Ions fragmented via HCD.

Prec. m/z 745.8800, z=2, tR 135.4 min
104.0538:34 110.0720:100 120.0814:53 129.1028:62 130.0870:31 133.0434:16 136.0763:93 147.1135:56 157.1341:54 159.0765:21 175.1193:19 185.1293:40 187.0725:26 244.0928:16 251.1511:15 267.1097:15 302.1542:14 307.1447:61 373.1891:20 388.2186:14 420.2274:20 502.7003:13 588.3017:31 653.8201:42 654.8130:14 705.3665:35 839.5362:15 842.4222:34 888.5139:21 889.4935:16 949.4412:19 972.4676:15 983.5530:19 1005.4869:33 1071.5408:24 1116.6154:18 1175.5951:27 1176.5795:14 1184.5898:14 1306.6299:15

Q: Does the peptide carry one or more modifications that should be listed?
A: The answer is yes: deamidation on Q9 and carbamidomethylation on C12.

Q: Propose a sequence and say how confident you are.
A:
- ALMGLYHGQ[Deamidated]VLC[Carbamidomethyl]K: 0.99

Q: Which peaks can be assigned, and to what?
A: 104.0538 [Imm-M] | 110.0720 [Imm-H] | 129.1028 [y1-H2O] | 130.0870 [y1-NH3] | 133.0434 [Imm-C(cam)] | 136.0763 [Imm-Y] | 147.1135 [y1] | 157.1341 [a2] | 159.0765 [GQ[Deamidated]-CO internal] | 185.1293 [b2] | 187.0725 [GQ[Deamidated] internal] | 302.1542 [LMG internal] | 307.1447 [y2] | 373.1891 [b4] | 420.2274 [y3] | 588.3017 [y10²⁺] | 653.8201 [y11²⁺] | 705.3665 [y6] | 842.4222 [y7] | 972.4676 [b9] | 1005.4869 [y8] | 1071.5408 [b10] | 1175.5951 [y10] | 1306.6299 [y11]

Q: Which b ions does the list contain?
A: b2, b4, b9 and b10.

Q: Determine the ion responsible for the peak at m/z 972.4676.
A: m/z: 972.4676 | Ion: b9 | Description: the first 9 residues (ALMGLYHGQ), charge 1+

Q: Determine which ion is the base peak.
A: The signal at m/z 110.0720 corresponds to Imm-H, namely the immonium ion of histidine.